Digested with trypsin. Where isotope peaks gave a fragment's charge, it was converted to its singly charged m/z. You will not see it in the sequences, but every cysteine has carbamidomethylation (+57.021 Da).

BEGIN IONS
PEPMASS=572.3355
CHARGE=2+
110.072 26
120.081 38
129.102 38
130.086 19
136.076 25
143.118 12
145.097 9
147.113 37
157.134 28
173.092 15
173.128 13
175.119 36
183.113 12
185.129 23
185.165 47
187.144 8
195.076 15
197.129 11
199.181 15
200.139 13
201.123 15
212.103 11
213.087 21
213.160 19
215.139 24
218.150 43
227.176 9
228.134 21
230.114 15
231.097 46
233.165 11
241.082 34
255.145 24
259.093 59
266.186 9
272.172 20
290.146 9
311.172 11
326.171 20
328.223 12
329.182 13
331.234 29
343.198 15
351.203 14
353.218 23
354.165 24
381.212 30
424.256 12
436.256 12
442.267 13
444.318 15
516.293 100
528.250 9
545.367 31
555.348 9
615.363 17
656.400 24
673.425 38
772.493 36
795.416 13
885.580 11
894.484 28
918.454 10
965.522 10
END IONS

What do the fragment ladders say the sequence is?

The precursor has m/z 572.3355 and charge 2+, which gives a neutral mass of 1142.656 Da.

y series, C-terminal residue first, counted from water plus a proton (19.018):
y1 147.113: +128.095 = K
y2 218.150: +71.037 = A
y3 331.234: +113.084 = L/I
y4 444.318: +113.084 = L/I
y5 545.367: +101.049 = T
y6 673.425: +128.058 = Q
y7 772.493: +99.068 = V
y8 885.580: +113.087 = L/I
MH+ - last y ion: 258.08 = perhaps E + E

Partial sequence: {258.08}LVQTLLAK. Mass does not tell L from I, so L stands for either.

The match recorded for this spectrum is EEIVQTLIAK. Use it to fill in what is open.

258.08: EE, 258.085 by calculation
The peptide's calculated mass is 1142.655 Da.

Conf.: 0.99
Peak identities:
129.102 → y1-18
130.086 → y1-17
147.113 → y1
200.139 → y2-18
201.123 → y2-17
218.150 → y2
231.097 → a2
241.082 → b2-18
259.093 → b2
311.172 → int. VQT-18
328.223 → int. TLI
329.182 → int. VQT
331.234 → y3
343.198 → int. QTL
354.165 → b3-18
442.267 → int. IVQT
444.318 → y4
545.367 → y5
656.400 → y6-17
673.425 → y6
772.493 → y7
885.580 → y8